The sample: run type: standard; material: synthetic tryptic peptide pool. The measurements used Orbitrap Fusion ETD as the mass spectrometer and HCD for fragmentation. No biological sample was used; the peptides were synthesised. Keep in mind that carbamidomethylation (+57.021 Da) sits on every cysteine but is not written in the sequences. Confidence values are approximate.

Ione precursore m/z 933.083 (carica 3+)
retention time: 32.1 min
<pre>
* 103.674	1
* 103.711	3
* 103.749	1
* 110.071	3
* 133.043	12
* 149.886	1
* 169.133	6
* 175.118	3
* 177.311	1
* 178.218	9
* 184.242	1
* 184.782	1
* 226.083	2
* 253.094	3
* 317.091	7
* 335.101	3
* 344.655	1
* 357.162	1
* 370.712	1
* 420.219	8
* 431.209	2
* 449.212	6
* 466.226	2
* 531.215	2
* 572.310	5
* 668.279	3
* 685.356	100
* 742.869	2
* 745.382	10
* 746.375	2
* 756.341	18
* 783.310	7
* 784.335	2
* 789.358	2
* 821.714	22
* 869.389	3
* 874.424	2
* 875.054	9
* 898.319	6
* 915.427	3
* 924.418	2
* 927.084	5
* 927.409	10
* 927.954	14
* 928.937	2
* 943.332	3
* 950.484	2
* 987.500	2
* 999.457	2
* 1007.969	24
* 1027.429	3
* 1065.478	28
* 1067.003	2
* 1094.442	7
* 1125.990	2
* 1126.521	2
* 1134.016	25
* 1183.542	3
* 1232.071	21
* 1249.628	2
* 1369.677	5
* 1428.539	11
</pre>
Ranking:
#1 SSCPVHDCPSWDPERLEPVETGSR, 0.99
Modified residues: only the fixed ones
Formula: C116H177N35O42S2
Monoisotopic mass: 2796.2232 Da
Intensity explained: 79%
Bonds covered: 15 of 23
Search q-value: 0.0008
Residues the ladder does not order: P9-W11, P13-E14, P18-E20, T21-S23
Assignments:
<pre>
* 103.674	1 = ?
* 103.711	3 = ?
* 103.749	1 = ?
* 110.071	3 = immonium H
* 133.043	12 = immonium C(cam)
* 149.886	1 = ?
* 169.133	6 = ?
* 175.118	3 = y1
* 177.311	1 = ?
* 178.218	9 = ?
* 184.242	1 = ?
* 184.782	1 = ?
* 226.083	2 = ?
* 253.094	3 = internal-HD
* 317.091	7 = b3-H2O
* 335.101	3 = b3
* 344.655	1 = ?
* 357.162	1 = internal-CPV
* 370.712	1 = ?
* 420.219	8 = y4
* 431.209	2 = ?
* 449.212	6 = internal-PVHD
* 466.226	2 = ?
* 531.215	2 = b5
* 572.310	5 = y10²⁺
* 668.279	3 = b6
* 685.356	100 = y12²⁺
* 742.869	2 = y13²⁺
* 745.382	10 = y7
* 746.375	2 = y7 M+1
* 756.341	18 = ?
* 783.310	7 = b7
* 784.335	2 = ?
* 789.358	2 = ?
* 821.714	22 = y21³⁺
* 869.389	3 = ?
* 874.424	2 = y8
* 875.054	9 = y22³⁺
* 898.319	6 = ?
* 915.427	3 = ?
* 924.418	2 = ?
* 927.084	5 = prec-H2O³⁺
* 927.409	10 = prec-NH3³⁺
* 927.954	14 = y16²⁺
* 928.937	2 = ?
* 943.332	3 = b8
* 950.484	2 = ?
* 987.500	2 = y9
* 999.457	2 = y17-NH3²⁺
* 1007.969	24 = y17²⁺
* 1027.429	3 = ?
* 1065.478	28 = y18²⁺
* 1067.003	2 = ?
* 1094.442	7 = ?
* 1125.990	2 = ?
* 1126.521	2 = ?
* 1134.016	25 = y19²⁺
* 1183.542	3 = y20²⁺
* 1232.071	21 = y21²⁺
* 1249.628	2 = ?
* 1369.677	5 = ?
* 1428.539	11 = b12
</pre>